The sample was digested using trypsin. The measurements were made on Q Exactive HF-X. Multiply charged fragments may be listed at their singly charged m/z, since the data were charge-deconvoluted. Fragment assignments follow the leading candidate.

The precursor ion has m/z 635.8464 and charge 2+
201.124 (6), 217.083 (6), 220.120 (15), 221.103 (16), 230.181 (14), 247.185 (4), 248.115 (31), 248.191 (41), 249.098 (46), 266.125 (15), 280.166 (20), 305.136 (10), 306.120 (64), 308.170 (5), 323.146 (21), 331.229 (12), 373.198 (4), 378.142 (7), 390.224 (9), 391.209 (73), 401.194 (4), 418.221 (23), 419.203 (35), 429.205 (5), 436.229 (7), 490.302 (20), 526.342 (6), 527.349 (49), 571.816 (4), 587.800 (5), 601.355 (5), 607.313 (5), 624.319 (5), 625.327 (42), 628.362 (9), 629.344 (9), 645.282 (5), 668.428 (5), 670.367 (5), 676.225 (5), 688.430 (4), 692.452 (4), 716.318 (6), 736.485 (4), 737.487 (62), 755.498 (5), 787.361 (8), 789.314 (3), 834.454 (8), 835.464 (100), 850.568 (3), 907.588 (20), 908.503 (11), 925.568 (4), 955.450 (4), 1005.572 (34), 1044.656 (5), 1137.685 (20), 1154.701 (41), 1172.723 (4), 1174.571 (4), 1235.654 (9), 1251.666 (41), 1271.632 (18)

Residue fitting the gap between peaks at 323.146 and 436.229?
Spacing 113.083 -> leucine or isoleucine (L/I), residue mass 113.084.

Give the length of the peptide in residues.
11 residues.

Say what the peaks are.
y2 (248.19), y3 (429.21), y5 (625.33), y7 (835.46), y9 (1005.57), y10++ (571.82), b2 (266.13), b3 (323.15), b4 (436.23), y2-H2O (230.18), y3-H3PO4 (331.23), y5-H3PO4 (527.35), y5-H2O (607.31), y7-H3PO4 (737.49), y8-H3PO4 (850.57), y9-H3PO4 (907.59), y10-H3PO4 (1044.66), b2-H2O (248.12), b2-NH3 (249.10), b3-H2O (305.14), b3-NH3 (306.12), b4-H2O (418.22), b4-NH3 (419.20), b6-H2O (628.36), b6-NH3 (629.34), int. HGI (308.17), int. PVT(+79.97) (378.14)

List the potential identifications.
QHGIPIPVT(+79.97)PK(+4.03) 99%